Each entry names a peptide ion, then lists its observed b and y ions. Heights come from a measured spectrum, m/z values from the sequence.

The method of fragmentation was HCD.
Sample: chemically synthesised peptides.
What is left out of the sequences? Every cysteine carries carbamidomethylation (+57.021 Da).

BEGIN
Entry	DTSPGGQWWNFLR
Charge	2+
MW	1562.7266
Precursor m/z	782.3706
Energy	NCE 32
Peak m/z	I(rel)	Ion
175.119	17	y1
217.082	6	b2
288.203	11	y2
304.114	1	b3
435.271	13	y3
458.188	1	b5
461.240	1	y6^2+
515.210	1	b6
525.269	1	y7^2+
549.314	28	y4
553.780	1	y8^2+
582.291	1	y9^2+
630.817	100	y10^2+
643.268	1	b7
674.333	12	y11^2+
735.394	40	y5
829.348	1	b8
921.473	42	y6
1049.532	8	y7
1106.553	17	y8
1163.574	29	y9
1260.627	36	y10
1347.659	5	y11
END

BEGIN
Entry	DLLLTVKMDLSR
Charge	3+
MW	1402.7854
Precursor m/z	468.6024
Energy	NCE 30
Peak m/z	I(rel)	Ion
175.119	16	y1
229.118	72	b2
262.151	5	y2
342.202	15	b3
375.202	31	y6^2+
424.737	20	y7^2+
475.260	74	y8^2+
490.262	24	y4
531.802	100	y9^2+
588.344	96	y10^2+
621.302	63	y5
749.397	73	y6
848.466	25	y7
949.514	36	y8
END

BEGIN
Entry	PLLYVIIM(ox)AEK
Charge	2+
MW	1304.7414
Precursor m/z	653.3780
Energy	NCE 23
Peak m/z	I(rel)	Ion
147.113	8	y1
211.144	90	b2
276.155	4	y2
324.228	73	b3
347.193	8	y3
487.292	40	b4
494.228	14	y4
548.310	5	y9^2+
586.360	38	b5
604.852	2	y10^2+
607.312	28	y5
699.444	21	b6
720.396	57	y6
812.528	9	b7
819.464	67	y7
959.563	6	b8
982.528	96	y8
1030.601	3	b9
1095.612	100	y9
1159.643	10	b10
1208.696	12	y10
END

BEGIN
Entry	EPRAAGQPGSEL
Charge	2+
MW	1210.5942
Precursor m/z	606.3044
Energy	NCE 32
Peak m/z	I(rel)	Ion
132.102	4	y1
261.145	4	y2
348.177	4	y3
355.683	3	b7^2+
383.204	1	b3
404.209	2	b8^2+
405.198	1	y4
432.720	4	b9^2+
454.241	2	b4
476.236	4	b10^2+
502.251	68	y5
525.278	3	b5
540.757	2	b11^2+
582.299	9	b6
710.358	100	b7
829.405	1	y9
864.432	13	b9
951.464	16	b10
985.506	1	y10
1080.507	7	b11
END

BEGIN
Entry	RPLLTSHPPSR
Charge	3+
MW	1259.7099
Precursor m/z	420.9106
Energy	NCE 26
Peak m/z	I(rel)	Ion
175.119	3	y1
180.106	1	y3^2+
228.632	57	y4^2+
262.151	2	y2
297.161	6	y5^2+
340.677	1	y6^2+
359.204	26	y3
367.245	2	b3
391.201	1	y7^2+
403.238	13	b7^2+
447.743	1	y8^2+
451.764	1	b8^2+
456.257	100	y4
480.329	4	b4
504.285	1	y9^2+
543.806	1	b10^2+
552.812	5	y10^2+
581.377	6	b5
593.315	3	y5
668.409	47	b6
680.347	2	y6
781.395	2	y7
805.468	27	b7
894.479	1	y8
END

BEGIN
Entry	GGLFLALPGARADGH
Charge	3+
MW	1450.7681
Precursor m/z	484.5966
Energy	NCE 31
Peak m/z	I(rel)	Ion
115.050	1	b2
156.077	20	y1
213.098	5	y2
228.134	19	b3
328.125	1	y3
342.165	1	y7^2+
375.203	6	b4
390.691	100	y8^2+
447.233	19	y9^2+
482.752	8	y10^2+
488.287	1	b5
539.294	7	y11^2+
555.263	1	y5
559.324	1	b6
612.828	2	y12^2+
626.300	2	y6
683.322	6	y7
780.375	51	y8
893.459	2	y9
964.496	3	y10
END

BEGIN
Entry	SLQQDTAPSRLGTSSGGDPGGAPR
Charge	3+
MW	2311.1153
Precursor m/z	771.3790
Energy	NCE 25
Peak m/z	I(rel)	Ion
175.119	1	y1
201.123	23	b2
229.130	1	y5^2+
272.172	3	y2
277.656	11	y6^2+
329.182	24	b3
335.169	1	y7^2+
343.209	1	y3
392.191	1	y9^2+
400.230	1	y4
435.707	2	y10^2+
457.241	11	b4
479.223	3	y11^2+
529.747	1	y12^2+
542.773	2	b10^2+
554.305	72	y6
558.257	1	y13^2+
572.267	10	b5
599.315	2	b11^2+
614.799	1	y14^2+
627.826	2	b12^2+
669.331	4	y7
673.315	6	b6
678.349	4	b13^2+
692.850	3	y15^2+
721.865	2	b14^2+
726.353	13	y8
736.366	3	y16^2+
744.352	8	b7
765.381	14	b15^2+
783.374	12	y9
784.892	100	y17^2+
793.892	1	b16^2+
820.411	33	y18^2+
822.403	1	b17^2+
841.405	1	b8
870.406	7	y10
870.935	37	y19^2+
879.916	3	b18^2+
928.437	41	b9
928.443	41	b19^2+
928.448	41	y20^2+
957.438	5	y11
992.478	48	y21^2+
1056.507	11	y22^2+
1058.486	2	y12
1084.538	1	b10
1115.508	3	y13
1197.622	1	b11
1228.592	1	y14
1254.644	1	b12
1355.691	1	b13
1758.825	1	b18
END

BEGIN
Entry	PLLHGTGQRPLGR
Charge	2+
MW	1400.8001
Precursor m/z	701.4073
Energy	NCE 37
Peak m/z	I(rel)	Ion
175.119	100	y1
211.144	91	b2
442.277	53	y4
471.267	16	y9^2+
539.797	46	y10^2+
596.339	63	y11^2+
941.528	19	y9
END

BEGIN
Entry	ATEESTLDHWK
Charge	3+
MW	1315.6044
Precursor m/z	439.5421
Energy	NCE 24
Peak m/z	I(rel)	Ion
147.113	19	y1
173.092	62	b2
235.629	4	y3^2+
293.143	3	y4^2+
302.135	1	b3
333.192	30	y2
349.685	6	y5^2+
400.208	11	y6^2+
431.177	2	b4
443.725	38	y7^2+
470.251	21	y3
508.246	42	y8^2+
572.767	100	y9^2+
585.278	41	y4
585.757	2	b10^2+
623.291	71	y10^2+
698.362	24	y5
799.410	17	y6
886.442	37	y7
1015.484	14	y8
1144.527	1	y9
END

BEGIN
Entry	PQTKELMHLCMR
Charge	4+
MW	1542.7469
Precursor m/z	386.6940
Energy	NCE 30
Peak m/z	I(rel)	Ion
175.119	39	y1
226.119	40	b2
228.134	1	b4^2+
290.141	6	y4^2+
292.656	4	b5^2+
306.159	19	y2
322.501	2	b8^3+
327.166	20	b3
349.198	12	b6^2+
358.670	76	y5^2+
406.537	2	y9^3+
424.190	32	y6^2+
440.219	2	y10^3+
455.261	4	b4
466.190	100	y3
480.732	19	y7^2+
483.247	10	b8^2+
545.254	15	y8^2+
579.274	97	y4
584.304	4	b5
609.301	6	y9^2+
697.388	2	b6
716.333	47	y5
828.428	2	b7
847.374	11	y6
960.458	2	y7
END

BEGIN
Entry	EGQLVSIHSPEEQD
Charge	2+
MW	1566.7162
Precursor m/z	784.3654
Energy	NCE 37
Peak m/z	I(rel)	Ion
134.045	14	y1
187.071	5	b2
262.103	20	y2
315.130	100	b3
391.146	6	y3
428.214	20	b4
617.241	48	y5
704.273	14	y6
727.398	5	b7
841.332	20	y7
951.489	6	b9
1041.448	20	y9
1140.517	11	y10
1253.601	5	y11
END